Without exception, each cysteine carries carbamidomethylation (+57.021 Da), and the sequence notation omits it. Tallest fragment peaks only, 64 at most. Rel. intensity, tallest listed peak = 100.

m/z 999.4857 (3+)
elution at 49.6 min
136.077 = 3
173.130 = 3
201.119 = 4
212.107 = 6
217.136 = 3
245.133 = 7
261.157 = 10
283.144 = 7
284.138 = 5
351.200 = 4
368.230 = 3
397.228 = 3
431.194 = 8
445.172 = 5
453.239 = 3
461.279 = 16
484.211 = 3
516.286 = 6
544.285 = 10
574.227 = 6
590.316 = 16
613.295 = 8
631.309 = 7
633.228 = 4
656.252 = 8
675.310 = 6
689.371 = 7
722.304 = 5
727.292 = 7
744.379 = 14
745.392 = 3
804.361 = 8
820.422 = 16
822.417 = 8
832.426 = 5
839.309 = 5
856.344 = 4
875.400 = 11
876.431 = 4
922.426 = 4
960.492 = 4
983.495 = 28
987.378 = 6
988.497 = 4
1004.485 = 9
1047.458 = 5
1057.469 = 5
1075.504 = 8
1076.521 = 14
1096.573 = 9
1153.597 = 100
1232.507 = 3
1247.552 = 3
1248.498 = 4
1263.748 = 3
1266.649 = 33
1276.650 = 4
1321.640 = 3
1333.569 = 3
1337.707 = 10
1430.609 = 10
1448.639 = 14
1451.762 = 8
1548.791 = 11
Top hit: LSPFADLMEAGDSNPNALGLYMVESLNK [0.99]
Mass error: +1.5 ppm
Intensity explained: 60%
Bond coverage: 17 of 27
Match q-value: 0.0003
From protein: 12-oxophytodienoate reductase 2-like (E6C27_scaffold485G00730, A0A5A7VPK0)
Location: 237-264
Protein's organism: Cucumis melo
Measured neutral mass: 2995.435 Da
Order not shown by the fragments: L1-A5, M8-E9, G11-D12, S13-N14, A17-L18, S25-L26, N27-K28
Interpreted peaks:
136.077 = 3 <immonium Y>
173.130 = 3 <a2>
201.119 = 4 <none>
212.107 = 6 <none>
217.136 = 3 <internal LM-28>
245.133 = 7 <internal LM>
261.157 = 10 <y2>
283.144 = 7 <none>
284.138 = 5 <none>
351.200 = 4 <none>
368.230 = 3 <none>
397.228 = 3 <none>
431.194 = 8 <internal PFAD>
445.172 = 5 <none>
453.239 = 3 <none>
461.279 = 16 <y4>
484.211 = 3 <none>
516.286 = 6 <b5>
544.285 = 10 <none>
574.227 = 6 <none>
590.316 = 16 <y5>
613.295 = 8 <b6-18>
631.309 = 7 <b6>
633.228 = 4 <none>
656.252 = 8 <none>
675.310 = 6 <none>
689.371 = 7 <y6>
722.304 = 5 <none>
727.292 = 7 <none>
744.379 = 14 <b7>
745.392 = 3 <none>
804.361 = 8 <none>
820.422 = 16 <y7>
822.417 = 8 <none>
832.426 = 5 <none>
839.309 = 5 <none>
856.344 = 4 <none>
875.400 = 11 <none>
876.431 = 4 <none>
922.426 = 4 <none>
960.492 = 4 <none>
983.495 = 28 <y8>
987.378 = 6 <none>
988.497 = 4 <none>
1004.485 = 9 <b9>
1047.458 = 5 <none>
1057.469 = 5 <none>
1075.504 = 8 <b10>
1076.521 = 14 <none>
1096.573 = 9 <y9>
1153.597 = 100 <y10>
1232.507 = 3 <none>
1247.552 = 3 <b12>
1248.498 = 4 <none>
1263.748 = 3 <none>
1266.649 = 33 <none>
1276.650 = 4 <none>
1321.640 = 3 <none>
1333.569 = 3 <none>
1337.707 = 10 <y12>
1430.609 = 10 <b14-18>
1448.639 = 14 <b14>
1451.762 = 8 <y13>
1548.791 = 11 <y14>

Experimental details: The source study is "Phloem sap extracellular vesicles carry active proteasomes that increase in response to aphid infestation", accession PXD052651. Sample organism: Cucumis melo var. momordica. Experimental condition: material: phloem sap extracellular vesicles. Proteins were cut into peptides with trypsin. Source instrument: TripleTOF 5600.